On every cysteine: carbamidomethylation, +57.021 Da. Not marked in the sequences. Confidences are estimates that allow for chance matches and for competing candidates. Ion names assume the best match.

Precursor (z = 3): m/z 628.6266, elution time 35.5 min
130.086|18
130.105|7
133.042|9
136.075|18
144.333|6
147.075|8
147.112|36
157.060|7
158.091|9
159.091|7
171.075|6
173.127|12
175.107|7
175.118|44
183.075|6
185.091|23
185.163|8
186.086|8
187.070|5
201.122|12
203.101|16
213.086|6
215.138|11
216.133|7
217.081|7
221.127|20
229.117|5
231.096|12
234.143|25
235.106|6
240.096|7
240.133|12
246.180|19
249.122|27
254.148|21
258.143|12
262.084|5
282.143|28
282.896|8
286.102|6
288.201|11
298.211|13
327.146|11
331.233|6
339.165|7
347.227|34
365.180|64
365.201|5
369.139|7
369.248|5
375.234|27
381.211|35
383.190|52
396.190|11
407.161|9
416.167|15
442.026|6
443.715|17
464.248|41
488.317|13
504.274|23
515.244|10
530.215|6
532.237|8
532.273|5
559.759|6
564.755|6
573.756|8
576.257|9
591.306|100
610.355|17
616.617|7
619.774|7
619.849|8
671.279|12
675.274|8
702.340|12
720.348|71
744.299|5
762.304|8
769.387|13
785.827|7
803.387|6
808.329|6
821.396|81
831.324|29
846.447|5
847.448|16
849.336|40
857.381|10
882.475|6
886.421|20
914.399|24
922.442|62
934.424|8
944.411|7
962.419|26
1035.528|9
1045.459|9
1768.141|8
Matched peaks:
- 175.12: y1 +R
- 288.20: y2 +L
- 375.23: y3 +S
- 504.27: y4 +E
- 591.31: y5 +S
- 720.35: y6 +E
- 821.40: y7 +T
- 922.44: y8 +T
- 1035.53: y9 +L
- 258.14: b2 +KE
- 515.24: b4 +EQ
- 675.27: b5 +C
- 762.30: b6 +S
- 849.34: b7 +S
- 962.42: b8 +L
- 532.24: b9 2+ +T
- 158.09: y1-NH3
- 702.34: y6-H2O
- 803.39: y7-H2O
- 240.13: b2-H2O
- 185.09: b3-H2O 2+
- 249.12: b4-H2O 2+
- 744.30: b6-H2O
- 831.32: b7-H2O
- 416.17: b7-H2O 2+
- 944.41: b8-H2O
- 1045.46: b9-H2O
- 573.76: b10-H2O 2+
- 934.42: a8
- 173.13: int(SL-CO)
- 175.11: int(TT-CO)
- 201.12: int(SL)
- 203.10: int(TT)
- 213.09: int(TE-H2O)
- 215.14: int(LT)
- 217.08: int(ES)
- 231.10: int(TE)
- 133.04: Imm-C(cam)
Top candidate: KEEQCSSLTTESESLR
Estimated probability: 0.99
Modified residues: only the fixed ones; Mass error: +0.1 ppm; Matched intensity: 49%; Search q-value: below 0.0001; Source protein: CAP-Gly domain containing linker protein 1 (CLIP1, A0A671VVG4); Location: 851-866; Observed mass: 1882.858 Da; Residues whose order the peaks leave open: K1-E2, E3-Q4

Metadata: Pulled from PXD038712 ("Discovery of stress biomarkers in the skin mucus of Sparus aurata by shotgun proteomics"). Taxonomy: Sparus aurata. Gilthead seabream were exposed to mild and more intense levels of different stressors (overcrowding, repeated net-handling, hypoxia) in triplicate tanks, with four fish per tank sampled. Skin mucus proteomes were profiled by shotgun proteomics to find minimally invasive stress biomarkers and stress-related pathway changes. The digestion used trypsin. The experiment used Q Exactive as its mass spectrometer.